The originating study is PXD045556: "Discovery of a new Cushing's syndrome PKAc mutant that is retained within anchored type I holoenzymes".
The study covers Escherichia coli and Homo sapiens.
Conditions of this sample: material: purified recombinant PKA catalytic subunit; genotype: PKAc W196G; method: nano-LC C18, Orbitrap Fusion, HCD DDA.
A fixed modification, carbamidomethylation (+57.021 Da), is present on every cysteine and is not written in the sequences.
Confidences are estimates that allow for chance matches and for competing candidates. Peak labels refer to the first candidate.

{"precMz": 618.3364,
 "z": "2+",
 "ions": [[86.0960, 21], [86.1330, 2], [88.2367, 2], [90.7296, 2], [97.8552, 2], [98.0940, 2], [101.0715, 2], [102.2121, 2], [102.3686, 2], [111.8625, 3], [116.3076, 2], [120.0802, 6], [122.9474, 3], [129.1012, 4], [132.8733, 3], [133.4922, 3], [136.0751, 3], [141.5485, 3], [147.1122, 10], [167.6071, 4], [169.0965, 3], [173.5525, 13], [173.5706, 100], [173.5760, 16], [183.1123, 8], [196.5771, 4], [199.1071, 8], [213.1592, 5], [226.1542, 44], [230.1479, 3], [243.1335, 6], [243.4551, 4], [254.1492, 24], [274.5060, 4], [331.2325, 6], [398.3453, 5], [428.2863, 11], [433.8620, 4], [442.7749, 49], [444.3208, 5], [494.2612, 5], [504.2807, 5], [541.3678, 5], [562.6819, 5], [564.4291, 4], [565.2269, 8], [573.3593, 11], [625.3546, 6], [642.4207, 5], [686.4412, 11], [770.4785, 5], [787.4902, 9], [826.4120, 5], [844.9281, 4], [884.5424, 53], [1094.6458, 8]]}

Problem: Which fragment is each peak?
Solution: 147.1122 (y1) | 331.2325 (y3) | 444.3208 (y4) | 573.3593 (y5) | 686.4412 (y6) | 787.4902 (y7) | 884.5424 (y8) | 442.7749 (y8²⁺) | 129.1012 (y1-H2O) | 254.1492 (b3-H3PO4) | 625.3546 (int. PTIELA) | 86.0960 (immonium L/I)

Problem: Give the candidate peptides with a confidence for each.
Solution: AS(ph)LPTIELALK 99%

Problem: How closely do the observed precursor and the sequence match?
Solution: Error in ppm: +0.7 (calculated m/z 618.3360).

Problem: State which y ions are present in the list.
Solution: y1, y3, y4, y5, y6, y7 and y8.

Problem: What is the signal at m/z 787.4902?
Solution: mz=787.4902; ion=y7; description=the last 7 residues (TIELALK), charge 1+